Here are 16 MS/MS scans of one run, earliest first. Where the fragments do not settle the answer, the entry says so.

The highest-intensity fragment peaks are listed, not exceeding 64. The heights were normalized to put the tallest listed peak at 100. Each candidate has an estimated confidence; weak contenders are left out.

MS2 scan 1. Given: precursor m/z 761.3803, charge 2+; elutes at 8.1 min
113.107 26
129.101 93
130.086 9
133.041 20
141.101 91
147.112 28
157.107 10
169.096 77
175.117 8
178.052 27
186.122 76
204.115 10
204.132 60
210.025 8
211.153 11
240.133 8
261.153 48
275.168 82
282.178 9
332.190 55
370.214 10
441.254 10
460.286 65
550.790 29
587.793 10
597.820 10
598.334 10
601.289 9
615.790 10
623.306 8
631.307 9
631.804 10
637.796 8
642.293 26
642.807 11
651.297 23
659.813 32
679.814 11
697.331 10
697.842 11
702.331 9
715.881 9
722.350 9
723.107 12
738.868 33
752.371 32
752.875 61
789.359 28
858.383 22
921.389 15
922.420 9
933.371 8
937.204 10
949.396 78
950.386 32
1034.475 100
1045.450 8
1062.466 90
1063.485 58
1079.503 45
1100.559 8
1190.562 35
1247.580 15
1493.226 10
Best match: RVNAC[Carbamidomethyl]TSC[Carbamidomethyl]IK[Carbamidomethyl]AGK (confidence 0.70)
Neutral mass: 1520.746 Da
Marked peaks: {"129.101": "y1-H2O", "130.086": "y1-NH3", "133.041": "imm C(cam)", "147.112": "y1", "186.122": "y2-H2O", "204.132": "y2", "275.168": "y3", "370.214": "b3", "441.254": "b4", "460.286": "y4", "601.289": "b5", "615.790": "b10-NH3 2+", "651.297": "b11-NH3 2+", "659.813": "b11 2+", "679.814": "b12-NH3 2+", "702.331": "b6", "752.371": "parent-H2O 2+", "752.875": "parent-NH3 2+", "789.359": "b7", "921.389": "a8", "949.396": "b8", "1034.475": "a9", "1045.450": "b9-NH3", "1062.466": "b9", "1063.485": "y9-H2O", "1247.580": "b10"}

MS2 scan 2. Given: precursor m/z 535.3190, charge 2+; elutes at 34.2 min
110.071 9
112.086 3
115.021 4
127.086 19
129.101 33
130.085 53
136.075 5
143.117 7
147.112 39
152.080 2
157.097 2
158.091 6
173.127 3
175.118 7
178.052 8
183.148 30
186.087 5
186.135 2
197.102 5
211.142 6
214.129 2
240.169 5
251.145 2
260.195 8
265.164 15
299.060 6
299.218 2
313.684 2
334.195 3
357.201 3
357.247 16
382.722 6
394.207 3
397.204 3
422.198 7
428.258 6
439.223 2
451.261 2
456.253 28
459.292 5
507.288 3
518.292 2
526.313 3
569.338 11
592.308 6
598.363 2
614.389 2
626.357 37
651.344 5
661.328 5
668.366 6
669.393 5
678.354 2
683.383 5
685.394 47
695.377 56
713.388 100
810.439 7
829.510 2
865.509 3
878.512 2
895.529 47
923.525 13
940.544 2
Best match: [Carbamidomethyl]-RIELGSPIK (confidence 0.70)
Neutral mass: 1068.623 Da
Marked peaks: {"112.086": "imm R-NH3", "129.101": "y1-H2O", "130.085": "y1-NH3", "147.112": "y1", "183.148": "internal-PI-CO", "186.135": "a1", "211.142": "internal-PI", "214.129": "b1", "260.195": "y2", "299.218": "a2", "313.684": "b5 2+", "357.201": "b6 2+", "357.247": "y3", "428.258": "a3", "439.223": "b3-NH3", "456.253": "b3", "526.313": "parent-H2O 2+", "569.338": "b4", "598.363": "a5", "614.389": "y6", "626.357": "b5", "685.394": "a6", "695.377": "b6-H2O", "713.388": "b6", "810.439": "b7", "895.529": "a8", "923.525": "b8"}

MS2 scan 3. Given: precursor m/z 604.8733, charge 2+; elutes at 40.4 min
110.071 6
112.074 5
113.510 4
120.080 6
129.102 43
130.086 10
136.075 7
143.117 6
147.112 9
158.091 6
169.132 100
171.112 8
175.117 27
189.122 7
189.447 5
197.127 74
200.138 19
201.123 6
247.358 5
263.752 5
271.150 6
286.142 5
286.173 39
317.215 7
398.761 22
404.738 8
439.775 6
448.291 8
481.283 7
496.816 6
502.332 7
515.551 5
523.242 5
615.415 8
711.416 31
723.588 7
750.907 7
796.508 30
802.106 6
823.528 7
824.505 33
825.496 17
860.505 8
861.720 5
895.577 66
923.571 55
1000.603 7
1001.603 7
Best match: [Carbamidomethyl]-GRKVVNIVPVA (confidence 0.25); else GRK[Carbamidomethyl]VVNIVPVA (confidence 0.20)
The fragments leave the site open.
Neutral mass: 1207.732 Da
Marked peaks (top candidate): {"171.112": "y2-H2O", "189.122": "y2", "271.150": "b2", "286.173": "y3", "481.283": "b4-NH3", "711.416": "b6", "796.508": "a7", "824.505": "b7", "895.577": "a8", "923.571": "b8"}

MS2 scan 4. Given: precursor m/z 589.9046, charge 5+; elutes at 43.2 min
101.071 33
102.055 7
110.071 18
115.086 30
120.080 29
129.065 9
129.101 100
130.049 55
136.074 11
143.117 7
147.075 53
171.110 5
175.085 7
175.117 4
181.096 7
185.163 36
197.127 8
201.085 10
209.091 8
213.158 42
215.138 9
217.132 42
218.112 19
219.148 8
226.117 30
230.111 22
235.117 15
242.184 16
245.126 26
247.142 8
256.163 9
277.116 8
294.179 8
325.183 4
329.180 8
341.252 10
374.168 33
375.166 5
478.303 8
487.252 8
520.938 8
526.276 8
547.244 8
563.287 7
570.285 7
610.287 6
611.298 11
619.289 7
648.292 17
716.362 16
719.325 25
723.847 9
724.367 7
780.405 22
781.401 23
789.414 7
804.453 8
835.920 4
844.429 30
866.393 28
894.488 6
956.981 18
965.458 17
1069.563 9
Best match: LKVYKGDQHPHGAQQPQPFEITQVAQ selected as M+1 (confidence 0.90)
Chemical formula: C132H202N38O39; Calculated monoisotopic mass: 2943.4991 Da; Matched intensity: 40%; Neutral mass: 2944.487 Da (M+1 peak)
Marked peaks: {"101.071": "imm Q", "102.055": "imm E", "110.071": "imm H", "120.080": "imm F", "129.065": "y1-H2O", "130.049": "y1-NH3", "136.074": "imm Y", "147.075": "y1", "201.085": "y2-NH3", "218.112": "y2", "242.184": "b2", "329.180": "internal-TQV", "341.252": "b3", "374.168": "internal-PFE", "487.252": "internal-PFEI", "526.276": "b9-H2O 2+", "563.287": "b15 3+", "619.289": "internal-PHGAQQ", "780.405": "b14 2+", "804.453": "b7", "835.920": "b15-NH3 2+", "844.429": "b15 2+", "956.981": "b17 2+", "1069.563": "b9"}

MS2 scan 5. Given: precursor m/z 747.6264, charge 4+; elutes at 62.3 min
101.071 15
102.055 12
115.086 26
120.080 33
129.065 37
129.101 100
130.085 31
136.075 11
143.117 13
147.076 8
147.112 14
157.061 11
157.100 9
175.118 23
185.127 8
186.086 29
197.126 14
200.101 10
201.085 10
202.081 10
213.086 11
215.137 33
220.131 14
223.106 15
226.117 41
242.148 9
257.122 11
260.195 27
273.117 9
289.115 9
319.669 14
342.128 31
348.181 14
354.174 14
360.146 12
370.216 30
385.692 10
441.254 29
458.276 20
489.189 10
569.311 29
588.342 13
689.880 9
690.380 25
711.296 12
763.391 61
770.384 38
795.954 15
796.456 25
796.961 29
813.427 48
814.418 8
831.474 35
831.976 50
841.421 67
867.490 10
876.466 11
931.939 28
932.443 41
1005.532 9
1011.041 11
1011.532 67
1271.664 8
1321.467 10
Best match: RAAAAQSGGALGLPQQGGQDFELPDEFKK selected as M+1 (confidence 0.85)
Chemical formula: C130H204N38O43; Calculated monoisotopic mass: 2985.4944 Da; Matched intensity: 55%; Neutral mass: 2986.476 Da (M+1 peak)
Marked peaks: {"101.071": "imm Q", "102.055": "imm E", "120.080": "imm F", "129.101": "y1-H2O", "130.085": "y1-NH3", "147.112": "y1", "186.086": "internal-GGA", "202.081": "internal-SGG", "242.148": "internal-GAL", "273.117": "internal-QSG", "319.669": "b7-H2O 2+", "342.128": "internal-PDE", "348.181": "b8-H2O 2+", "354.174": "internal-PQQ", "370.216": "b4", "385.692": "b9 2+", "441.254": "b5", "569.311": "b6", "763.391": "y6", "770.384": "b9", "813.427": "a10", "841.421": "b10", "876.466": "y7", "931.939": "y16 2+", "932.443": "y16 2+ M+1", "1011.532": "b12"}

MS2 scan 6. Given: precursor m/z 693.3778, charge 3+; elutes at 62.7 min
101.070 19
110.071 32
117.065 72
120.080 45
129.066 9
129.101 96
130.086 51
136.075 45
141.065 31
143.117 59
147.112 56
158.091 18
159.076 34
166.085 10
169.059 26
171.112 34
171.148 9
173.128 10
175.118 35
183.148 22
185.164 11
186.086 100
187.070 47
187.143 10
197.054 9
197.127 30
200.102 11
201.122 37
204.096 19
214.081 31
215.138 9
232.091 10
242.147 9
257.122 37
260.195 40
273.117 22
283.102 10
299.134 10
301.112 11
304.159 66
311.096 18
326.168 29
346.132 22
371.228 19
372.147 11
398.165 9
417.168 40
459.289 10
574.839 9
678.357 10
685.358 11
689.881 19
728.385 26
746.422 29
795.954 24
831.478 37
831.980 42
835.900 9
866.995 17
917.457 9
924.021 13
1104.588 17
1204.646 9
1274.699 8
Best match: [Carbamidomethyl]-SSNAAVLTEYRGLTVAQLK (confidence 0.75)
Neutral mass: 2077.112 Da
Marked peaks: {"101.070": "imm Q", "117.065": "a1", "129.101": "y1-H2O", "130.086": "y1-NH3", "136.075": "imm Y", "147.112": "y1", "204.096": "a2", "214.081": "b2-H2O", "232.091": "b2", "242.147": "internal-AAV", "257.122": "internal-NAA", "260.195": "y2", "273.117": "internal-SNA", "346.132": "b3", "371.228": "y3-NH3", "417.168": "b4", "459.289": "y4", "574.839": "y10 2+", "689.881": "y12 2+", "746.422": "y13 2+", "795.954": "y14 2+", "831.478": "y15 2+", "831.980": "y15 2+ M+1", "866.995": "y16 2+", "924.021": "y17 2+"}

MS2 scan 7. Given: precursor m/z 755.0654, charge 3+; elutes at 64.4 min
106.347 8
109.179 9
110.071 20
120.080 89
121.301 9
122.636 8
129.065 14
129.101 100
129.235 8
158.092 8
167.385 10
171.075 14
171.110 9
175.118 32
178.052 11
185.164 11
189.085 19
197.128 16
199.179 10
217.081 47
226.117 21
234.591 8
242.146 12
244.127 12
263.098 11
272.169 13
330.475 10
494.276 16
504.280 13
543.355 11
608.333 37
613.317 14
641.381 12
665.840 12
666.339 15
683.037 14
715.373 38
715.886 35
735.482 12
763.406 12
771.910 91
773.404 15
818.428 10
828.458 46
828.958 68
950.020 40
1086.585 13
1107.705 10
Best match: TDFDKLIVDVETKQAMRPR selected as M+1 (confidence 0.99)
Chemical formula: C98H164N28O31S; Calculated monoisotopic mass: 2261.1838 Da; Matched intensity: 59%; Neutral mass: 2262.174 Da (M+1 peak)
Marked peaks: {"120.080": "imm F", "158.092": "y1-NH3", "175.118": "y1", "189.085": "a2", "217.081": "b2", "244.127": "internal-DK", "263.098": "internal-DF", "272.169": "y2", "494.276": "y8 2+", "504.280": "internal-FDKL", "608.333": "y10 2+", "613.317": "y5-NH3", "665.840": "y11 2+", "666.339": "y11 2+ M+1", "715.373": "y12 2+", "763.406": "y13-NH3 2+", "771.910": "y13 2+", "828.458": "y14 2+", "828.958": "y14 2+ M+1", "950.020": "y16 2+"}

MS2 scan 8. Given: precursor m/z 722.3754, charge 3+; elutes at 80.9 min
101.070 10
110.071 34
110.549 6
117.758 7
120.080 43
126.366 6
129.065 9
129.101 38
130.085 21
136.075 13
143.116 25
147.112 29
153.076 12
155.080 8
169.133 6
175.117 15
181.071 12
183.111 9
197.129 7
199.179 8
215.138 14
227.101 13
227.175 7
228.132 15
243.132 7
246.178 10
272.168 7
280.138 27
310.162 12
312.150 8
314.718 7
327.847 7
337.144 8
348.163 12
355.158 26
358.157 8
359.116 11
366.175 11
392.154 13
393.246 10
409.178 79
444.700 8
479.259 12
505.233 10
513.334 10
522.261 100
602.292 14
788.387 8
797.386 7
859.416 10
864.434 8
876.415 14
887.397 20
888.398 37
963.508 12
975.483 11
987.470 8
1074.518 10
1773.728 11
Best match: [Carbamyl]-HVEIPEQVVQVNDEIFVK (confidence 0.90)
Chemical formula: C97H153N25O31; Calculated monoisotopic mass: 2164.1164 Da; Precursor error: -5.6 ppm; Matched intensity: 62%; Neutral mass: 2164.104 Da
Marked peaks: {"101.070": "imm Q", "110.071": "imm H", "120.080": "imm F", "129.101": "y1-H2O", "130.085": "y1-NH3", "147.112": "y1", "153.076": "a1", "181.071": "b1", "197.129": "y3 2+", "215.138": "internal-EI-CO", "227.101": "internal-PE", "228.132": "internal-QV", "243.132": "internal-EI", "246.178": "y2", "280.138": "b2", "310.162": "b5 2+", "355.158": "internal-PEQ", "358.157": "internal-DEI", "359.116": "internal-NDE", "393.246": "y3", "409.178": "b3", "522.261": "b4", "864.434": "y7", "876.415": "b7", "963.508": "y8", "975.483": "b8"}

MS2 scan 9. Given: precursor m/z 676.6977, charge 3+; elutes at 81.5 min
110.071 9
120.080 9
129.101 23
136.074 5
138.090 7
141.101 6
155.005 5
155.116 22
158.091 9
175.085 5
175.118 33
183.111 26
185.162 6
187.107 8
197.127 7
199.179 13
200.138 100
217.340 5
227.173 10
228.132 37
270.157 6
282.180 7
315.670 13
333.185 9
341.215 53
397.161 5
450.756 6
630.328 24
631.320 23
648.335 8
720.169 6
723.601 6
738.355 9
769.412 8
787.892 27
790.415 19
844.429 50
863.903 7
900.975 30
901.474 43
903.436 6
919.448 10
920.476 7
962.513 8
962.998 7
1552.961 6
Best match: NLLLVVDRADEAAW[Oxidation]LSAR (confidence 0.75)
Neutral mass: 2027.071 Da
Marked peaks: {"158.091": "y1-NH3", "175.118": "y1", "199.179": "internal-LL-CO", "200.138": "a2", "227.173": "internal-LL", "228.132": "b2", "315.670": "y5-H2O 2+", "333.185": "y3", "341.215": "b3", "630.328": "y5-H2O", "631.320": "y11 2+", "648.335": "y5", "738.355": "y13 2+", "787.892": "y14 2+", "790.415": "y7", "844.429": "y15 2+", "900.975": "y16 2+", "901.474": "y16 2+ M+1", "919.448": "y8"}

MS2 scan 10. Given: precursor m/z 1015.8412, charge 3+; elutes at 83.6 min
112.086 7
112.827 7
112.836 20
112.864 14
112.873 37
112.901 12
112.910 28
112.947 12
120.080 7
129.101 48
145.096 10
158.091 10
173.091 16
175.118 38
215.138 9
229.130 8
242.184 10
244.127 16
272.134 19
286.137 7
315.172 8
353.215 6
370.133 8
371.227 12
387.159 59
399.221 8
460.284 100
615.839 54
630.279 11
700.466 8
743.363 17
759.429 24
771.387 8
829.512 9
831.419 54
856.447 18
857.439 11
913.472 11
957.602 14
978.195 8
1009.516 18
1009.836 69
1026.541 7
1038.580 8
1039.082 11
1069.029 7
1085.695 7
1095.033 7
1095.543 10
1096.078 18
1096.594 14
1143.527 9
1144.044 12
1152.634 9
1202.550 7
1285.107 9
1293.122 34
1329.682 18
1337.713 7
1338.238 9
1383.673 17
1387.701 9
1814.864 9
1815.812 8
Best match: RDDGSVLLGLQNDTASGDISRDLADTLAR selected as M+1 (confidence 0.90)
Chemical formula: C124H210N40O49; Calculated monoisotopic mass: 3043.5170 Da; Matched intensity: 59%; Neutral mass: 3044.502 Da (M+1 peak)
Marked peaks: {"112.086": "imm R-NH3", "145.096": "internal-TA-CO", "158.091": "y1-NH3", "173.091": "internal-TA", "175.118": "y1", "215.138": "internal-TL", "229.130": "y2-NH3", "244.127": "internal-GSV", "272.134": "b2", "286.137": "internal-GDI", "370.133": "b3-NH3", "387.159": "b3", "460.284": "y4", "615.839": "y11 2+", "630.279": "b6", "743.363": "b7", "759.429": "y7", "831.419": "y16 2+", "856.447": "b8", "913.472": "b9", "1009.836": "parent-NH3 3+", "1026.541": "b10", "1095.033": "y21 2+", "1095.543": "y21 2+ M+1", "1293.122": "b25 2+", "1329.682": "y26 2+", "1383.673": "b13"}

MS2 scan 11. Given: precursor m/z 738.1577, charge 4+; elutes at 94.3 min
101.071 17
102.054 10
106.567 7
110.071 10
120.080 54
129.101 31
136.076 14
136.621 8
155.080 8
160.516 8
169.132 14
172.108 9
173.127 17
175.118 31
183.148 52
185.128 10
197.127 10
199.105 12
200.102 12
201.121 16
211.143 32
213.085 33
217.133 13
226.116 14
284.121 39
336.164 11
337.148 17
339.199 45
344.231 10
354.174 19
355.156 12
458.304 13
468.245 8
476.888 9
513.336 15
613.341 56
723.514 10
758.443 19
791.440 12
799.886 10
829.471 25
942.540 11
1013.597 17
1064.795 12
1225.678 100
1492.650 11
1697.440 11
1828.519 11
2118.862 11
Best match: LAQNGVTTPFPIQAATIPDALAGKDILGR selected as M+1 (confidence 0.85); else LAQN[Deamidated]GVTTPFPIQAATIPDALAGKDILGR (confidence 0.05)
The extra dalton could be deamidation or an isotope peak.
Chemical formula: C132H218N36O40; Calculated monoisotopic mass: 2947.6131 Da; Matched intensity: 46%; Neutral mass: 2948.602 Da (M+1 peak)
Marked peaks (top candidate): {"101.071": "imm Q", "120.080": "imm F", "175.118": "y1", "185.128": "b2", "284.121": "internal-PDA", "339.199": "internal-PIQ", "458.304": "y4", "613.341": "y12 2+", "758.443": "y7", "791.440": "y16 2+", "829.471": "y8", "1013.597": "y10", "1225.678": "y12"}

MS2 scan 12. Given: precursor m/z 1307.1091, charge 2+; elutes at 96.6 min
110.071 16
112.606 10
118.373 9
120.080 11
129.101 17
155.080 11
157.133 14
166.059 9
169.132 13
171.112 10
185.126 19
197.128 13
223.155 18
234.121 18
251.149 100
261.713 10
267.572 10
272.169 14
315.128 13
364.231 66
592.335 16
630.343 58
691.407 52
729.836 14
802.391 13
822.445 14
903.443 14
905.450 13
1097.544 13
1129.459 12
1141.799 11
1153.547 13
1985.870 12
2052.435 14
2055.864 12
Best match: LHILDVMMEAIDTPDEM[Oxidation]SPNAPR selected as M+2 (confidence 0.80); else LHILDVMM[Oxidation]EAIDTPDEMSPNAPR selected as M+2 (confidence 0.05)
The fragments leave the site open.
Neutral mass: 2612.204 Da (M+2 peak)
Marked peaks (top candidate): {"110.071": "imm H", "157.133": "internal-AI-CO", "185.126": "internal-AI", "223.155": "a2", "251.149": "b2", "272.169": "y2", "364.231": "b3", "592.335": "b5", "691.407": "b6", "822.445": "b7"}

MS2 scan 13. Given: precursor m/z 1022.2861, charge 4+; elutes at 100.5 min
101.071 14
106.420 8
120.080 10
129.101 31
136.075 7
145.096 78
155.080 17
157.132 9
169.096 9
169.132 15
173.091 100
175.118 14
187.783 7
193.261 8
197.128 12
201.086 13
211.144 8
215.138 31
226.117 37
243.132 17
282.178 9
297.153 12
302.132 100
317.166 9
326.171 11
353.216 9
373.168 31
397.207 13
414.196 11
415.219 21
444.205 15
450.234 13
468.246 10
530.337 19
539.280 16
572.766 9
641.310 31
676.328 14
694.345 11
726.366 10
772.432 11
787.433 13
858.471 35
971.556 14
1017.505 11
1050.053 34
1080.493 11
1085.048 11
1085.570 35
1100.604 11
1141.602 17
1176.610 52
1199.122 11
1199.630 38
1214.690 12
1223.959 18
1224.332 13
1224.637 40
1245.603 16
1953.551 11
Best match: TAEIAAPLAAHQDVNAIDLAGAGEELAKELEIAAADNLKR selected as M+3 (confidence 0.85)
Chemical formula: C176H292N50O61; Calculated monoisotopic mass: 4082.1284 Da; Matched intensity: 46%; Neutral mass: 4085.115 Da (M+3 peak)
Marked peaks: {"101.071": "imm Q", "145.096": "a2", "155.080": "b2-H2O", "173.091": "b2", "175.118": "y1", "282.178": "internal-APL", "302.132": "b3", "353.216": "internal-IAAP", "397.207": "b4-H2O", "414.196": "internal-NAID", "415.219": "b4", "468.246": "b5-H2O", "530.337": "y4", "539.280": "b6-H2O", "787.433": "y7", "858.471": "y8", "971.556": "y9", "1100.604": "y10", "1141.602": "y22 2+", "1199.122": "y23 2+", "1199.630": "y23 2+ M+1"}

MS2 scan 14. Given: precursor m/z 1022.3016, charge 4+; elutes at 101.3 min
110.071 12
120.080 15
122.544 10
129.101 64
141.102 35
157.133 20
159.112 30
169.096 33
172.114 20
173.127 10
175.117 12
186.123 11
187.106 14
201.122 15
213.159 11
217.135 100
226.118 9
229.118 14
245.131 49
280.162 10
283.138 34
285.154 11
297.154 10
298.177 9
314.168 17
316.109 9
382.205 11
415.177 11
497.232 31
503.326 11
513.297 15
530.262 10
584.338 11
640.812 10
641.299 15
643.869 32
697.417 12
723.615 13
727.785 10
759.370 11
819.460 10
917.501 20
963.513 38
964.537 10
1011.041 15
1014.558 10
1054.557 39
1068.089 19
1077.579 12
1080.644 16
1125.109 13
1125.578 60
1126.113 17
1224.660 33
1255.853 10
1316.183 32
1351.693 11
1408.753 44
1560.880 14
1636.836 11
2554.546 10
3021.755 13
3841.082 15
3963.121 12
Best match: MLAEDVVIDGKVIAPANVDLGDVLIDALVAHGVEEVKTR selected as M+2 (confidence 0.40); else MLAEDVVIDGKVIAPAN[Deamidated]VDLGDVLIDALVAHGVEEVKTR selected as M+1 (confidence 0.20)
The extra dalton could be deamidation or an isotope peak.
Neutral mass: 4085.177 Da (M+2 peak)
Marked peaks (top candidate): {"110.071": "imm H", "175.117": "y1", "217.135": "a2", "245.131": "b2", "283.138": "internal-PAN", "285.154": "internal-ANV", "314.168": "internal-LAE", "316.109": "internal-AED", "382.205": "internal-PANV", "415.177": "internal-AEDV", "497.232": "internal-PANVD", "503.326": "y4", "641.299": "b6-H2O", "917.501": "y8", "1011.041": "y19 2+", "1014.558": "y29 3+", "1054.557": "y9", "1125.109": "y21 2+", "1125.578": "y10", "1224.660": "y11", "1408.753": "y13"}

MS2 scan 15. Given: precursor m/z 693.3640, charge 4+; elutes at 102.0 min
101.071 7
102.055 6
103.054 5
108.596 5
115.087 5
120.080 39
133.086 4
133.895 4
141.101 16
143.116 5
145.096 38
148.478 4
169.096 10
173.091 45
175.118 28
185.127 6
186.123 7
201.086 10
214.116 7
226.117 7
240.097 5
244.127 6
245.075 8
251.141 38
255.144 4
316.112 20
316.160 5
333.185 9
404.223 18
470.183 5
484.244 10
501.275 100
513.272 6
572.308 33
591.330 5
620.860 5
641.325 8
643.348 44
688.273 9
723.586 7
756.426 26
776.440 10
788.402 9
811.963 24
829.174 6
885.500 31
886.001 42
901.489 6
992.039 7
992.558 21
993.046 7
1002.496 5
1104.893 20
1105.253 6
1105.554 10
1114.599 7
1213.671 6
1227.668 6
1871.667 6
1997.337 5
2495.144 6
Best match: TAAEDEAVNVFAANLRDLLLAAPAGTR selected as M+1 (confidence 0.70); else TAAEDEAVN[Deamidated]VFAANLRDLLLAAPAGTR (confidence 0.30)
The extra dalton could be deamidation or an isotope peak.
Neutral mass: 2769.427 Da (M+1 peak)
Marked peaks (top candidate): {"102.055": "imm E", "120.080": "imm F", "141.101": "internal-AP-CO", "145.096": "a2", "169.096": "internal-AP", "173.091": "b2", "175.118": "y1", "185.127": "internal-LA", "186.123": "internal-VN-CO", "201.086": "internal-AE", "214.116": "internal-VN", "226.117": "b3-H2O", "244.127": "b3", "245.075": "internal-ED", "251.141": "y5 2+", "316.112": "internal-AED", "316.160": "y3-NH3", "333.185": "y3", "404.223": "y4", "470.183": "b5-H2O", "484.244": "y5-NH3", "501.275": "y5", "572.308": "y6", "643.348": "y7", "688.273": "b7", "756.426": "y8", "776.440": "y15 2+", "811.963": "y16 2+", "885.500": "y17 2+", "886.001": "y17 2+ M+1"}

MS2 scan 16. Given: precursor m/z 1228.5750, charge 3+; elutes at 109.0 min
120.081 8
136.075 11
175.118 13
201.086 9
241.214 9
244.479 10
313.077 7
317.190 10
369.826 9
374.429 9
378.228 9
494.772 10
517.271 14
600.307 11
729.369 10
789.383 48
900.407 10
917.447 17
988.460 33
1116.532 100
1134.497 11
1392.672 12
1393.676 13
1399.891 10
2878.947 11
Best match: M[Oxidation]INQIQEDTGADITIEDDGTIYIGAAQGSQAEAAR selected as M+2 (confidence 0.60)
Neutral mass: 3682.703 Da (M+2 peak)
Marked peaks: {"136.075": "imm Y", "175.118": "y1", "201.086": "internal-AE", "317.190": "y3", "517.271": "y5", "789.383": "y8", "900.407": "y9-NH3", "917.447": "y9", "988.460": "b8", "1116.532": "y12", "1392.672": "y14", "1393.676": "y14 M+1"}

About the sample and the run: The material is from Streptomyces coelicolor A3(2). The study tests whether the antibiotic-responsive transcription factor WblC (WhiB7) changes the protein composition of ribosomes during tetracycline stress in Streptomyces coelicolor. 70S ribosome fractions from untreated wild type, tetracycline-treated wild type and tetracycline-treated ΔwblC cells were compared by label-free quantitative proteomics. Conditions of this sample: strain: A3(2); material: 70S ribosome fraction; genotype: wild type; treatment: untreated. Proteins were subjected to digestion with trypsin. Fragmentation: HCD; instrument: Q Exactive.